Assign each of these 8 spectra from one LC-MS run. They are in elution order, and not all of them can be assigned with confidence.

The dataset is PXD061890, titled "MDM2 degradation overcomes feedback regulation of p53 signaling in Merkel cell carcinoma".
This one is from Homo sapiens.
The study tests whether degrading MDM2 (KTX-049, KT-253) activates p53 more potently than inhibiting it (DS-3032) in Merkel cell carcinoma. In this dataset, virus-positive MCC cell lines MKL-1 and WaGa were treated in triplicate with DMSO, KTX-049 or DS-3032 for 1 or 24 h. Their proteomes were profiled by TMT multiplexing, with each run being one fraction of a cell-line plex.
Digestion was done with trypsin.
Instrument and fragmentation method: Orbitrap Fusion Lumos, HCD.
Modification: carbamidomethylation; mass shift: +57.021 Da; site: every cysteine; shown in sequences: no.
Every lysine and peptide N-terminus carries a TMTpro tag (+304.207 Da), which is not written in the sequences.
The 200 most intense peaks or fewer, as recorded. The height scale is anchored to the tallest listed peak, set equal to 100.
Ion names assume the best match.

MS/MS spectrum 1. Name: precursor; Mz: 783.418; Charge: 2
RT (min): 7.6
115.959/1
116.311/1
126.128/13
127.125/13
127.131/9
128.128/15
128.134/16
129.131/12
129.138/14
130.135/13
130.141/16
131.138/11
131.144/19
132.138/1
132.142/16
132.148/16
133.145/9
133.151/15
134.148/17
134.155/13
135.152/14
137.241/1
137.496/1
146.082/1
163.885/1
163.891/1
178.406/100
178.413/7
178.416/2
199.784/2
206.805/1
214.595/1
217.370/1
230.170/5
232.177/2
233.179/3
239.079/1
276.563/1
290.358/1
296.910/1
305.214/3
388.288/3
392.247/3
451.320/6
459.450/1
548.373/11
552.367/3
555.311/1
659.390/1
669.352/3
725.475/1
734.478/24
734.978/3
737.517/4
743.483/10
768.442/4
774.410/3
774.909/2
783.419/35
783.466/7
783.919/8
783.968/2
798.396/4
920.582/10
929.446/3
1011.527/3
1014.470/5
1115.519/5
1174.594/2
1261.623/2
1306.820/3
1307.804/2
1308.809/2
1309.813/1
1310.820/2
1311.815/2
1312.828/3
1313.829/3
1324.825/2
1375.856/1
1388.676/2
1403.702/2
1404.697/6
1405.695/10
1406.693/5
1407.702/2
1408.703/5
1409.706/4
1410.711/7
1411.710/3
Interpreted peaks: precursor++ = 783.419; reporter = 131.144; reporter = 134.148; reporter = 128.134; reporter = 132.142; reporter = 132.148; reporter = 130.141; reporter = 128.128; reporter = 133.151; reporter = 135.152; reporter = 129.138; reporter = 127.125; reporter = 134.155; reporter = 130.135; reporter = 126.128; reporter = 129.131; reporter = 131.138; reporter = 127.131; reporter = 133.145; precursor++ isotope = 783.919; y1 = 451.320; b7 = 1115.519; b6 = 1014.470; b4 = 798.396; y4 = 768.442; y6 = 1011.527; y2 = 552.367; b3 = 669.352; b1 = 392.247; precursor-H2O++ = 774.410; whole tag = 305.214; precursor-H2O++ isotope = 774.909; y7 = 1174.594; b2 = 555.311; reporter = 132.138
Match: SYNESETK
Confidence: 0.80
Precursor neutral mass: 1564.821 Da

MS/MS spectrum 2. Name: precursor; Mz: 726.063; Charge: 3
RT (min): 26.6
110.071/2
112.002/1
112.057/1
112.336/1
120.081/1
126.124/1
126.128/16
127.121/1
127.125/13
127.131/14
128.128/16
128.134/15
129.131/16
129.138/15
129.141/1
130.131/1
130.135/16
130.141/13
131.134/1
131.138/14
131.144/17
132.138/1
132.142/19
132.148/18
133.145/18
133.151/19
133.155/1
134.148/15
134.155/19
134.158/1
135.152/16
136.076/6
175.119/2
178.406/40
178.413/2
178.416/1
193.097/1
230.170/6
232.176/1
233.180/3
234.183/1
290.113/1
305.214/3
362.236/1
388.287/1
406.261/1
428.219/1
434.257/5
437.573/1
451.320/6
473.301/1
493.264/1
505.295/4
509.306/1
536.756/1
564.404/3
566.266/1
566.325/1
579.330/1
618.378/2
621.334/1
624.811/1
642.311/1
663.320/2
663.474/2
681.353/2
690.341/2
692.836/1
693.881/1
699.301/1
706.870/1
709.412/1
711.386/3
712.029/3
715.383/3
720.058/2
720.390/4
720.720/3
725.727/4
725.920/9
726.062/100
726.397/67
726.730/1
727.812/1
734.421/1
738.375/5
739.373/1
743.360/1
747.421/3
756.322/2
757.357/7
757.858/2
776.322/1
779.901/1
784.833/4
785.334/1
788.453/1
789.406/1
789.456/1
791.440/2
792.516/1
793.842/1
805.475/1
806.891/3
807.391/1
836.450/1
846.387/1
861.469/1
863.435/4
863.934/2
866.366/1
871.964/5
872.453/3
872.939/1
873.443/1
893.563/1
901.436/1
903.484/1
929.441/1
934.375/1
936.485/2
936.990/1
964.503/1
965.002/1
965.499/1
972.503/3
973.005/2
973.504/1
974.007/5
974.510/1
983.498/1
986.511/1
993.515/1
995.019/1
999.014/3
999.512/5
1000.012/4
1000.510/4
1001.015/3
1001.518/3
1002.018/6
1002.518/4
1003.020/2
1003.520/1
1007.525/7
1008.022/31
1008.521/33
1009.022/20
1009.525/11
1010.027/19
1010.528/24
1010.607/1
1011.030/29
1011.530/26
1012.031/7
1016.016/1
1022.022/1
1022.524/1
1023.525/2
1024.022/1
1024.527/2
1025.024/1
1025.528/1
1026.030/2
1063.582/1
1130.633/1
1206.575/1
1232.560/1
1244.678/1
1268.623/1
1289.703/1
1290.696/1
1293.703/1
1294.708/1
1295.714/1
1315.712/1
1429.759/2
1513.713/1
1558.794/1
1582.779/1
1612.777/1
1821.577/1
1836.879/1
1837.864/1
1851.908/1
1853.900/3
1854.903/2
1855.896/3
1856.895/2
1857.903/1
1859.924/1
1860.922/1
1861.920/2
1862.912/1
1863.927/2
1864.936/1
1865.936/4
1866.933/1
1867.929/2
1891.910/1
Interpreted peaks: none made
Match: unidentified
Precursor neutral mass: 2175.167 Da

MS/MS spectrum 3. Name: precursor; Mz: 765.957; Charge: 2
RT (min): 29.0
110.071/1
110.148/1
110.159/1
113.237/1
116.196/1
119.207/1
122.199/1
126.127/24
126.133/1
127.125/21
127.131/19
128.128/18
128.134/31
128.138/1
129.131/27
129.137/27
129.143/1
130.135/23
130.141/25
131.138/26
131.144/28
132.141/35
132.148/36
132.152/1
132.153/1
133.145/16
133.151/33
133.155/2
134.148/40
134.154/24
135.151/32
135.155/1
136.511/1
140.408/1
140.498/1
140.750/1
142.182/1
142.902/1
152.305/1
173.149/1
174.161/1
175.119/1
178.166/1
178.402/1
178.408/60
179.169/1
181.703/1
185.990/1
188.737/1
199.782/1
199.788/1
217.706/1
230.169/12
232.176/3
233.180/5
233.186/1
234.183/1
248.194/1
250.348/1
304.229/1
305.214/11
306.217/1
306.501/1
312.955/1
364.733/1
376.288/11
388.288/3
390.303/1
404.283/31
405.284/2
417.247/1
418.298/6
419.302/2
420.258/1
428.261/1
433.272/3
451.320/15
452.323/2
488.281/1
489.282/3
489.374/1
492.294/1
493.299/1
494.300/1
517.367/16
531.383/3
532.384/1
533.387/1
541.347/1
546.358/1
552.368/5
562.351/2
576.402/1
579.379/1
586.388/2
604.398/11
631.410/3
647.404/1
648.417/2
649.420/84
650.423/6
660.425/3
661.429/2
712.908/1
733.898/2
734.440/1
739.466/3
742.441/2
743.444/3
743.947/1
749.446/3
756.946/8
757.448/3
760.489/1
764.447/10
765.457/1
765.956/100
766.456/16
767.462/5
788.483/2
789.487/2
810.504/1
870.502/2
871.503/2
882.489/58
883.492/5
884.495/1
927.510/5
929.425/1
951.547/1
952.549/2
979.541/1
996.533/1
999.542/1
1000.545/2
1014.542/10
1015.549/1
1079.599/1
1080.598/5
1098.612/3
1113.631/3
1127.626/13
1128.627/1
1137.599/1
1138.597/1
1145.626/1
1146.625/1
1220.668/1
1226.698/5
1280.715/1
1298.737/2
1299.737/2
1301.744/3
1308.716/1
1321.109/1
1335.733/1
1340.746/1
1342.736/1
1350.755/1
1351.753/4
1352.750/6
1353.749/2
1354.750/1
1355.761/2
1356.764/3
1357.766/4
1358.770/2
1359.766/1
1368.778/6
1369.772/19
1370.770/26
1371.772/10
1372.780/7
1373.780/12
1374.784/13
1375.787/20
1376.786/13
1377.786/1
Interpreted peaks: precursor++ = 765.956; y3 = 649.420; b5 = 882.489; reporter = 134.148; reporter = 132.148; reporter = 132.141; reporter = 133.151; reporter = 135.151; b1 = 404.283; reporter = 128.134; reporter = 131.144; reporter = 129.137; reporter = 129.131; reporter = 131.138; reporter = 130.141; reporter = 134.154; reporter = 126.127; reporter = 130.135; reporter = 127.125; reporter = 127.131; reporter = 128.128; precursor++ isotope = 766.456; b2 = 517.367; reporter = 133.145; y1 = 451.320; y7 = 1127.626; whole tag = 305.214; b3 = 604.398; a1 = 376.288; y6 = 1014.542; precursor-H2O++ = 756.946; y3 isotope = 650.423; b5 isotope = 883.492; y5 = 927.510; b7 = 1080.598; y2 = 552.368; y3-H2O = 631.410; b4-H2O = 749.446; precursor-H2O++ isotope = 757.448; b1 isotope = 405.284; y1 isotope = 452.323; b3-H2O = 586.388; reporter = 133.155; a3 = 576.402; a6 = 951.547; y7 isotope = 1128.627; b6 = 979.541; reporter = 132.152; a2 = 489.374; whole tag isotope = 306.217; reporter = 129.143; reporter = 128.138; reporter = 132.153; b5 2nd isotope = 884.495; y6-H2O = 996.533; y6 isotope = 1015.549; reporter = 135.155; reporter = 126.133
Match: VLSYDPTK
Confidence: 0.99
Calculated monoisotopic mass: 1529.8950 Da
Protein match: Thiopurine S-methyltransferase (TPMT, P51580)
Precursor neutral mass: 1529.899 Da

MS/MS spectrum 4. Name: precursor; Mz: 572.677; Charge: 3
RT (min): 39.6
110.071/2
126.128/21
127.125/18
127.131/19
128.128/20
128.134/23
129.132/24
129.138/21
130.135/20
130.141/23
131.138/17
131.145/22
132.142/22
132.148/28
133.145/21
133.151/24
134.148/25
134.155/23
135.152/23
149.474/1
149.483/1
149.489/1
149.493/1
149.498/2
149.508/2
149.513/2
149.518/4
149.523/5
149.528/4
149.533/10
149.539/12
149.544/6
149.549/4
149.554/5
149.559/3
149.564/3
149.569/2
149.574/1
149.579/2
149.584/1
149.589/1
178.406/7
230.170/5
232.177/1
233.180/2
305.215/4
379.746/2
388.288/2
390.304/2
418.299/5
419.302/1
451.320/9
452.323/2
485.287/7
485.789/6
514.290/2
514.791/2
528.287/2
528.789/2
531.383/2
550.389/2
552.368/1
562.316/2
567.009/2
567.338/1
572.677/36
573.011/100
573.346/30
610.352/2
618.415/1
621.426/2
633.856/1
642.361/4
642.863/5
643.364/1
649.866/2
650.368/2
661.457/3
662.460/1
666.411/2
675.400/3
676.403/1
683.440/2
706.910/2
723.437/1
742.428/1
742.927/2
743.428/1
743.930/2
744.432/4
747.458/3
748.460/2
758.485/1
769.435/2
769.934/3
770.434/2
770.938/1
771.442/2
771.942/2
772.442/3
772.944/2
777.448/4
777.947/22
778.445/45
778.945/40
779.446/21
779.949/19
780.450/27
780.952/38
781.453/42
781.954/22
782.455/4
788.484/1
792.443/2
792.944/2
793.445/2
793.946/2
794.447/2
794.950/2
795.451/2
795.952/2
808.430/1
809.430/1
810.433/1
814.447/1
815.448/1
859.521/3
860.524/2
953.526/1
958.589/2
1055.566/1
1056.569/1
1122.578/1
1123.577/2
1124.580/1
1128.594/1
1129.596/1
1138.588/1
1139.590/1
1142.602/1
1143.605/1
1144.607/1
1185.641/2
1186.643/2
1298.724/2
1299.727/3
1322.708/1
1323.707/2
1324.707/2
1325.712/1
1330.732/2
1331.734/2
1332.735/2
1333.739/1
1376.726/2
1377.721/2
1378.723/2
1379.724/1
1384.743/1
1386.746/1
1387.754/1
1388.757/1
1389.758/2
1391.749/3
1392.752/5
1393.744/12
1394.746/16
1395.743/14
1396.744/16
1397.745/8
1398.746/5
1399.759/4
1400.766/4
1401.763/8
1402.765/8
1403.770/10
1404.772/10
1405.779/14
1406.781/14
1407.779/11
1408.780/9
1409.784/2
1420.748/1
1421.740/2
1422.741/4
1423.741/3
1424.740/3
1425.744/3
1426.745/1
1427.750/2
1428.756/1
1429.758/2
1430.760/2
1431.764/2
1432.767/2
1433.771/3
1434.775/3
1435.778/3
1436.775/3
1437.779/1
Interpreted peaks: precursor+++ = 572.677; reporter = 132.148; reporter = 134.148; reporter = 133.151; reporter = 129.132; reporter = 130.141; reporter = 134.155; reporter = 135.152; reporter = 128.134; reporter = 132.142; reporter = 131.145; reporter = 133.145; reporter = 126.128; reporter = 129.138; reporter = 128.128; reporter = 130.135; reporter = 127.131; reporter = 127.125; reporter = 131.138; y1 = 451.320; b1 = 418.299; whole tag = 305.215; y9 isotope = 1299.727; y3 = 661.457; y8 = 1185.641; y8 isotope = 1186.643; y9 = 1298.724; b2 = 531.383; b4 = 769.435; a1 = 390.304; y9++ isotope = 650.368; y9++ = 649.866; b4 2nd isotope = 771.442; b4 isotope = 770.434; y1 isotope = 452.323; b3 = 618.415; y3 isotope = 662.460; b7 isotope = 1056.569; b7 = 1055.566; b1 isotope = 419.302
Match: LLSESAQPLK with a sodium ion in place of a proton (+21.982 Da) (unlocalised)
Confidence: 0.40
Precursor neutral mass: 1715.009 Da

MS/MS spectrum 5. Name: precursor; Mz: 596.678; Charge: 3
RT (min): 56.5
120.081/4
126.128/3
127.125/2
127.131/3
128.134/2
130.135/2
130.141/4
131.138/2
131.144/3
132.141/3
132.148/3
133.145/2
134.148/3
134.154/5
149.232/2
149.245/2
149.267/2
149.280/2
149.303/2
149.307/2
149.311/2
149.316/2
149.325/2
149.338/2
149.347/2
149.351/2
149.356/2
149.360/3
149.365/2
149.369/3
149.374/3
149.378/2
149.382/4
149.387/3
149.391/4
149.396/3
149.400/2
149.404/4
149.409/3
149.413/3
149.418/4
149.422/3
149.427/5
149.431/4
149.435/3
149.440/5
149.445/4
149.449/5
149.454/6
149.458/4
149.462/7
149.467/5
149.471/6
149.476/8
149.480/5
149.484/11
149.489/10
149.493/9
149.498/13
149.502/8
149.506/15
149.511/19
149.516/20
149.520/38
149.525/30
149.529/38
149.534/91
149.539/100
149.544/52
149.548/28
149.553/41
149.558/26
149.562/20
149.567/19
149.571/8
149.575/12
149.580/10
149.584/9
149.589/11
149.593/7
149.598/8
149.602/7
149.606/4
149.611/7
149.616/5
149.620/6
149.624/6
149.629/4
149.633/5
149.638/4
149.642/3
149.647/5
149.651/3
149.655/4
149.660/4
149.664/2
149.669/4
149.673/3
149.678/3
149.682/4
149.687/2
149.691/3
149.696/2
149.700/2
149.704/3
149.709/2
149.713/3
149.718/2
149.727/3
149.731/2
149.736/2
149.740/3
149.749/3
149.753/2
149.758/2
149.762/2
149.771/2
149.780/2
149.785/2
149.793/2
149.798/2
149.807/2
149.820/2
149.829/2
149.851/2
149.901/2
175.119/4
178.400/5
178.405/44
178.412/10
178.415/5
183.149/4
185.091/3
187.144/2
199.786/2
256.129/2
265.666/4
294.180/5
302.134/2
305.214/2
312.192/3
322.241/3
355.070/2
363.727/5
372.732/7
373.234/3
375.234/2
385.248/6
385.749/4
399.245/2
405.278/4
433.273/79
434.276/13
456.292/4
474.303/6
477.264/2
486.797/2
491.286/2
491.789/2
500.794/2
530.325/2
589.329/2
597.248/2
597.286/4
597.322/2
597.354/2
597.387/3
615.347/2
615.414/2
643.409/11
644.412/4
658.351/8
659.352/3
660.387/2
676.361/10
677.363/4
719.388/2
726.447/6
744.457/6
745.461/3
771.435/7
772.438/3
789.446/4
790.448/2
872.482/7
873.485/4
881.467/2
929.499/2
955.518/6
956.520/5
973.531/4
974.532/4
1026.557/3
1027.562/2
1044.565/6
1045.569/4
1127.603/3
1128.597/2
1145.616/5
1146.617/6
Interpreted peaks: none made
Match: no reliable match
Precursor neutral mass: 1787.012 Da

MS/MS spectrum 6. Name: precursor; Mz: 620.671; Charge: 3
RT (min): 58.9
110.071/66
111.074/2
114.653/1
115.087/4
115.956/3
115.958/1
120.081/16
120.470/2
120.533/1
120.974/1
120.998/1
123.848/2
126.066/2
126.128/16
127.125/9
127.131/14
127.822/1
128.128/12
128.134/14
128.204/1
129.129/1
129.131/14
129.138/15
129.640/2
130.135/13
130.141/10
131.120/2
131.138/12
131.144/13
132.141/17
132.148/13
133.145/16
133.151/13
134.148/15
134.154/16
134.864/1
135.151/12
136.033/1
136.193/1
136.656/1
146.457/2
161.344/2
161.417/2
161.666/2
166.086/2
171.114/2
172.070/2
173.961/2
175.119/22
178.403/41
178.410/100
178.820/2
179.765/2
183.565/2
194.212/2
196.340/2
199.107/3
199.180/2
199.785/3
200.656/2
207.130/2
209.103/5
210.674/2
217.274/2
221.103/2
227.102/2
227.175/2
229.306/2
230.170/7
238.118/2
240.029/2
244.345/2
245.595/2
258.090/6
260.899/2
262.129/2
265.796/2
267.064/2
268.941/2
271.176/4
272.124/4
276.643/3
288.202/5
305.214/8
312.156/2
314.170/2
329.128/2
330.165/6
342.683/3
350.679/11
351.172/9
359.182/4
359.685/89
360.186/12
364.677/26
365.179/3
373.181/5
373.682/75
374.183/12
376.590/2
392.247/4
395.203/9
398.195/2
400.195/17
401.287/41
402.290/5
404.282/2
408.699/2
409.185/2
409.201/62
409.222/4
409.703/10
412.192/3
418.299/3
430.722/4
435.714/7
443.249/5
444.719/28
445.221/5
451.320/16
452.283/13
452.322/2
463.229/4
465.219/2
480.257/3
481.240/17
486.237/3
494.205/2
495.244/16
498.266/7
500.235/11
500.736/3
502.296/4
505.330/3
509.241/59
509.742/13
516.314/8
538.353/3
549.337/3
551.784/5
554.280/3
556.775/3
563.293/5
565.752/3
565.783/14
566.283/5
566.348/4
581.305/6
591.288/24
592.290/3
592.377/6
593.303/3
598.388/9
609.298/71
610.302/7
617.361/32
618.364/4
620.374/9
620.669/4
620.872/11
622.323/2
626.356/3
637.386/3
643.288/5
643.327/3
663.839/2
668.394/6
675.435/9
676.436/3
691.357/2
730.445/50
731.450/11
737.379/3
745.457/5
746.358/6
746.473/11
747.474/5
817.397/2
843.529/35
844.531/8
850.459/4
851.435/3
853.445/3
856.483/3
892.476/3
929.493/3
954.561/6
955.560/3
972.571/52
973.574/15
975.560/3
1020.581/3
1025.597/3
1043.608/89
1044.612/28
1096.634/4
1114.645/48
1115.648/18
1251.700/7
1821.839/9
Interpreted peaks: none made
Match: unassigned
Precursor neutral mass: 1858.991 Da

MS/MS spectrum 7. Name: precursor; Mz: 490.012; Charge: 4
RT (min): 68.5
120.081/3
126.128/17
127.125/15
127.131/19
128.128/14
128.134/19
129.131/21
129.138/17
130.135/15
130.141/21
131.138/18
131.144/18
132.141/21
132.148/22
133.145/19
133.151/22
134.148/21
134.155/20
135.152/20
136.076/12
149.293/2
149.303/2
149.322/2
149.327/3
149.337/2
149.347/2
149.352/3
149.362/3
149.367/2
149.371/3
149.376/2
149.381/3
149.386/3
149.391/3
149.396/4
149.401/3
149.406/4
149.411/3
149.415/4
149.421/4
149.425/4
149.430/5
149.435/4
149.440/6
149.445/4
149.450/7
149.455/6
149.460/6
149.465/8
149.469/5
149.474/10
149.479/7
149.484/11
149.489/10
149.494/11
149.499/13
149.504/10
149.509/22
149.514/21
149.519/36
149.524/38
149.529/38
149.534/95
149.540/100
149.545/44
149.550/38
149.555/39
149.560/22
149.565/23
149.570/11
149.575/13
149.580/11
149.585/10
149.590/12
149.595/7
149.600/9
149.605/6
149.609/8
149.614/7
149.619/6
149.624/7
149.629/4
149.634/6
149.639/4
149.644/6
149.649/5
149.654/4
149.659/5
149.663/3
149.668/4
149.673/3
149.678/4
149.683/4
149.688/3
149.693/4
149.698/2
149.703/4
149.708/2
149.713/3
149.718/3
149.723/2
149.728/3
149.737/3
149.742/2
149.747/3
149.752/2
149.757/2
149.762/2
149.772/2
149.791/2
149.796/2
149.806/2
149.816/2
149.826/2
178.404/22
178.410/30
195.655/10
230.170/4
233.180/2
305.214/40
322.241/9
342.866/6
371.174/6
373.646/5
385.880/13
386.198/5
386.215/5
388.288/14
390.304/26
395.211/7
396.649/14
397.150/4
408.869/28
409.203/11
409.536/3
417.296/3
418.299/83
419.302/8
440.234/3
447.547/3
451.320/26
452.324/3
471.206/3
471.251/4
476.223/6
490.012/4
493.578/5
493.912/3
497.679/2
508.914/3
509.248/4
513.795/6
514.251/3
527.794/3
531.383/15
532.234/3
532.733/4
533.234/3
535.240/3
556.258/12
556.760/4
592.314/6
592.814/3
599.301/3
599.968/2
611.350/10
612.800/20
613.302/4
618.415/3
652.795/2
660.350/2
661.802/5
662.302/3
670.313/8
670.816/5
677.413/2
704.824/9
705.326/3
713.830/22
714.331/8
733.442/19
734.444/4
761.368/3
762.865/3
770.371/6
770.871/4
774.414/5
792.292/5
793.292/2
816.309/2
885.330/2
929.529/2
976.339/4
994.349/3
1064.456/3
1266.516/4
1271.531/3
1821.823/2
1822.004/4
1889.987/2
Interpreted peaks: b1 = 418.299; whole tag = 305.214; a1 = 390.304; y1 = 451.320; reporter = 132.148; reporter = 133.151; y9++ = 713.830; reporter = 129.131; reporter = 132.141; reporter = 134.148; reporter = 130.141; reporter = 135.152; reporter = 134.155; y7++ = 612.800; b4 = 733.442; reporter = 127.131; reporter = 133.145; reporter = 128.134; reporter = 131.138; reporter = 131.144; reporter = 129.138; reporter = 126.128; reporter = 127.125; reporter = 130.135; b2 = 531.383; reporter = 128.128; y6++ = 556.258; immonium Y = 136.076; y2 = 611.350; y9-H2O++ = 704.824; y9++ isotope = 714.331; b1 isotope = 419.302; y8++ = 670.313; y10++ = 770.371; y8++ isotope = 670.816; y8-NH3++ = 661.802; y3 = 774.414; y6++ isotope = 556.760; precursor++++ = 490.012; y7++ isotope = 613.302; b4 isotope = 734.444; y10++ isotope = 770.871; y8-NH3++ isotope = 662.302; y10-H2O++ = 761.368; y9-H2O++ isotope = 705.326; b3 = 618.415; y1 isotope = 452.324; y4++ = 471.206
Match: ILSDIGLEYCK and a calcium ion in place of two protons (+37.947 Da), position not fixed by the fragments
Confidence: 0.90
Protein match: Activity-dependent neuroprotector homeobox protein (ADNP, Q9H2P0)
Precursor neutral mass: 1956.019 Da

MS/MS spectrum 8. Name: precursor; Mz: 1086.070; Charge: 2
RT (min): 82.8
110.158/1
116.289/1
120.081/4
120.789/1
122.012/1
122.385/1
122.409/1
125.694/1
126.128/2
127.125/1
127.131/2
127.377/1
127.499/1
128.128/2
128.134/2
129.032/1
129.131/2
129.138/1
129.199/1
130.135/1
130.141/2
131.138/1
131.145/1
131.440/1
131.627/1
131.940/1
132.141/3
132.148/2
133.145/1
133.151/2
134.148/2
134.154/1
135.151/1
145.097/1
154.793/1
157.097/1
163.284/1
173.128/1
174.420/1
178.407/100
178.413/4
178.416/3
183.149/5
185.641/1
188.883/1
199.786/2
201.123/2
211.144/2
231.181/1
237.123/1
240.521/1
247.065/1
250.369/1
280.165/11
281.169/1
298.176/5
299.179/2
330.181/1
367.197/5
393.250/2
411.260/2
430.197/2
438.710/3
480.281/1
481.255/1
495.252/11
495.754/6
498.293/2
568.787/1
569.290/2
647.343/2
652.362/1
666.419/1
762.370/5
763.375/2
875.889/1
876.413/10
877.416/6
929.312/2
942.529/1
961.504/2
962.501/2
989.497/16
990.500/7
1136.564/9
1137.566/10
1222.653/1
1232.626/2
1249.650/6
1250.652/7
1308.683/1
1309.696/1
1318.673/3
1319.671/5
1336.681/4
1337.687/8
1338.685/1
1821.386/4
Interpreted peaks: b6 = 989.497; internal LSP-H2O = 280.165; b5 = 876.413; b7 isotope = 1137.566; b7 = 1136.564; b8 isotope = 1250.652; b6 isotope = 990.500; b5 isotope = 877.416; b8 = 1249.650; b4 = 762.370; b9-H2O isotope = 1319.671; internal LSP = 298.176; b9 = 1336.681; immonium F = 120.081; b9-H2O = 1318.673; reporter = 132.141; a6 = 961.504; reporter = 132.148; reporter = 129.131; b8-NH3 = 1232.626; reporter = 134.148; b3 = 647.343; reporter = 128.128; reporter = 126.128; reporter = 127.131; a6 isotope = 962.501; reporter = 130.141; reporter = 128.134; reporter = 133.151; internal PLSIS = 498.293; b4 isotope = 763.375; internal LSP isotope = 299.179; internal LSPL = 411.260; reporter = 130.135; a9 isotope = 1309.696; a9 = 1308.683; reporter = 134.154; reporter = 131.138; reporter = 131.145; internal LSP-H2O isotope = 281.169; y2 = 237.123; reporter = 135.151; reporter = 129.138; reporter = 133.145; reporter = 127.125
Match: NNNDNIFLSPLSISTAF
Confidence: 0.90
Calculated monoisotopic mass: 2170.1231 Da
Protein match: Antithrombin-III (SERPINC1, P41361)
Precursor neutral mass: 2170.125 Da